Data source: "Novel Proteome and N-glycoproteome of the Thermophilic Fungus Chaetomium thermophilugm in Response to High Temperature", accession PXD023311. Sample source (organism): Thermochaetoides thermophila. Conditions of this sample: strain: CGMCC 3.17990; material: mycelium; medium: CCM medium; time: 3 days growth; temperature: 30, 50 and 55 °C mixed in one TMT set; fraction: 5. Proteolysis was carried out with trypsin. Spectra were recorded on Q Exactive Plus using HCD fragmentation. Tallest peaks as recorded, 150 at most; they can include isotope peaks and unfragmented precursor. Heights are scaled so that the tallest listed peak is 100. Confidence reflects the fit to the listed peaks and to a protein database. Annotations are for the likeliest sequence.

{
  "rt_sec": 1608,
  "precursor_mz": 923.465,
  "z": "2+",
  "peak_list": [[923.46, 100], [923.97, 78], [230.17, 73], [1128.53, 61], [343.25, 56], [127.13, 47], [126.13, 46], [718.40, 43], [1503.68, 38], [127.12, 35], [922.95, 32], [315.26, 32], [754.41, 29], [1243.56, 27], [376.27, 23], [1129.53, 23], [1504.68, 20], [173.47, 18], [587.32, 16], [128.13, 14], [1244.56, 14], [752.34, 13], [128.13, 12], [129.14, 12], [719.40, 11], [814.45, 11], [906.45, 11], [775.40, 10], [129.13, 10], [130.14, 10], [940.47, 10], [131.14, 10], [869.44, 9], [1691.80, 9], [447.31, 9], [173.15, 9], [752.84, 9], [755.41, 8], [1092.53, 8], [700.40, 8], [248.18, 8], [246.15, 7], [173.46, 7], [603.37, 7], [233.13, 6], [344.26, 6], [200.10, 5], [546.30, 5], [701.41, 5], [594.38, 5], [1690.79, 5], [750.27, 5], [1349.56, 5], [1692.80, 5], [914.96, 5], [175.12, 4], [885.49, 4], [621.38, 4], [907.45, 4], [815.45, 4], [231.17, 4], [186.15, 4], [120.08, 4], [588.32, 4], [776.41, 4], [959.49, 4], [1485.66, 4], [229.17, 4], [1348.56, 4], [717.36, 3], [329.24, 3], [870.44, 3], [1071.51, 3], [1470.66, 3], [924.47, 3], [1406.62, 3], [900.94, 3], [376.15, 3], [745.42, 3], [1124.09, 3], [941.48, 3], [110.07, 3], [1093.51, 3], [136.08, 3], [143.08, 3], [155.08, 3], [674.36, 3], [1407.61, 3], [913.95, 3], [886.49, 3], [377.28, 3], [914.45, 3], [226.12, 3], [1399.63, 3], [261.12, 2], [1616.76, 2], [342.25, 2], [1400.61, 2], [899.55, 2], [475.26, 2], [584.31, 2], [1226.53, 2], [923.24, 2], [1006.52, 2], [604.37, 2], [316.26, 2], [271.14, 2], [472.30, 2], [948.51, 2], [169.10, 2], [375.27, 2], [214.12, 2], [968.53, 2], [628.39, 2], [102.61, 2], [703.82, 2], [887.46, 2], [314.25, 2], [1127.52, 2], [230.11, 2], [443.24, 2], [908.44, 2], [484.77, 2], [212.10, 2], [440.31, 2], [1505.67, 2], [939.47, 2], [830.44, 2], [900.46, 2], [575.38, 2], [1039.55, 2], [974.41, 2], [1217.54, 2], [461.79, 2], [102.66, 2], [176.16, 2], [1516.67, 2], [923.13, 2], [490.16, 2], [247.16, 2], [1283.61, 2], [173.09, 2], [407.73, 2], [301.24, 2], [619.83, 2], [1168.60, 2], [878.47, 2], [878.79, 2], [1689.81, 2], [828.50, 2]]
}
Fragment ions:
923.46 → parent^2
923.97 → parent^2 M+1
230.17 → intact tag
1128.53 → y8
343.25 → b1
127.13 → reporter ion
126.13 → reporter ion
718.40 → b4
1503.68 → y11
127.12 → reporter ion
315.26 → a1
754.41 → y4
1243.56 → y9
376.27 → y1
1129.53 → y8 M+1
1504.68 → y11 M+1
128.13 → reporter ion
1244.56 → y9 M+1
752.34 → y11^2
128.13 → reporter ion
129.14 → reporter ion
719.40 → b4 M+1
129.13 → reporter ion
130.14 → reporter ion
940.47 → y6
131.14 → reporter ion
869.44 → y5
447.31 → y2
752.84 → y11^2 M+1
755.41 → y4 M+1
1092.53 → b8
603.37 → b3
233.13 → int(PY-CO)
344.26 → b1 M+1
594.38 → y3
231.17 → intact tag M+1
120.08 → F immonium
959.49 → b7-H2O
1485.66 → y11-H2O
870.44 → y5 M+1
1071.51 → y7
1470.66 → b11
924.47 → parent^2 M+2
1406.62 → y10
376.15 → int(PYN[+0.9840])
941.48 → y6 M+1
136.08 → Y immonium
1407.61 → y10 M+1
377.28 → y1 M+1
261.12 → int(PY)
1226.53 → y9-NH3
604.37 → b3 M+1
316.26 → a1 M+1
703.82 → y10^2
440.31 → b2
575.38 → a3
Proposed peptide: [+229.1629]-LPYN[+0.9840]GMADC[+57.0215]FAK[+229.1629]
Posterior probability: 99%
Modified residues: a TMT 6/10/11-plex tag on the N-terminus, deamidation on N4, carbamidomethylation on C9 and a TMT 6/10/11-plex tag on K12; Formula: C77[13C]8H130N16[15N]2O23S2; Calculated mass: 1844.9207 Da; Matched intensity: 73%; Bonds covered: 11 of 11; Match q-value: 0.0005; Protein: Mitochondrial 2-oxoglutarate/malate carrier protein (CTHT_0042630, G0SAK7); Stretches of unproven order: none